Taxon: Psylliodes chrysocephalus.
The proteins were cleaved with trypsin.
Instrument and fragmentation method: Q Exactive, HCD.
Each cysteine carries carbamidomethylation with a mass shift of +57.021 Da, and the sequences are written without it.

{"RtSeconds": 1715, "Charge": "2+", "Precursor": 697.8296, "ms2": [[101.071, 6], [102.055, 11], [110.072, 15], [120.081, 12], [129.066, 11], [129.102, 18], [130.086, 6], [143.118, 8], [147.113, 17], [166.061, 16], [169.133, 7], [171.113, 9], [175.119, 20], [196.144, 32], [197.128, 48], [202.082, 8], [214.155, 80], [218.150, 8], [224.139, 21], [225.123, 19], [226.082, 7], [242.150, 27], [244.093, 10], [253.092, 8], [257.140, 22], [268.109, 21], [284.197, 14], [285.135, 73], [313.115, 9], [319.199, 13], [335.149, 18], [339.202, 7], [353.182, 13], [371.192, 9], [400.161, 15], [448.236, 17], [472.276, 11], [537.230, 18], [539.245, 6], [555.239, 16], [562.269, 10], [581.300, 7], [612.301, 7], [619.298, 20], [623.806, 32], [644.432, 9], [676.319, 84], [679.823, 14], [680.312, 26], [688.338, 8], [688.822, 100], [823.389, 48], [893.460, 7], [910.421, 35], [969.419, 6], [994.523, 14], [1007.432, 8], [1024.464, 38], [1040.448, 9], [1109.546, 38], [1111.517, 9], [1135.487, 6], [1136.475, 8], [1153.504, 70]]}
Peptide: QIENSFGGNICR [50%] or QIENSFGGNLCR [50%]
Explained peaks (top candidate):
| m/z | ion |
|---|---|
| 688.822 | precursor-H2O++ |
| 676.319 | y6 |
| 214.155 | a2 |
| 1153.504 | y10 |
| 823.389 | y7 |
| 1024.464 | y9 |
| 910.421 | y8 |
| 242.150 | b2 |
| 224.139 | b2-H2O |
| 619.298 | y5 |
| 175.119 | y1 |
| 225.123 | b2-NH3 |
| 335.149 | y2 |
| 448.236 | y3 |
| 555.239 | b5-NH3 |
| 353.182 | b3-H2O |
| 120.081 | F immonium |
| 102.055 | E immonium |
| 244.093 | int EN |
| 371.192 | b3 |
| 1007.432 | y9-NH3 |
| 1136.475 | y10-NH3 |
| 202.082 | int NS |
| 226.082 | int EN-H2O |
| 101.071 | a1 |
| 1135.487 | y10-H2O |
Likely also present: FHDTANFLETAK [z=2] - y1 147.113, y2 218.150, b2 285.135, y3 319.199, b3 400.161, y9 994.523, y10 1109.546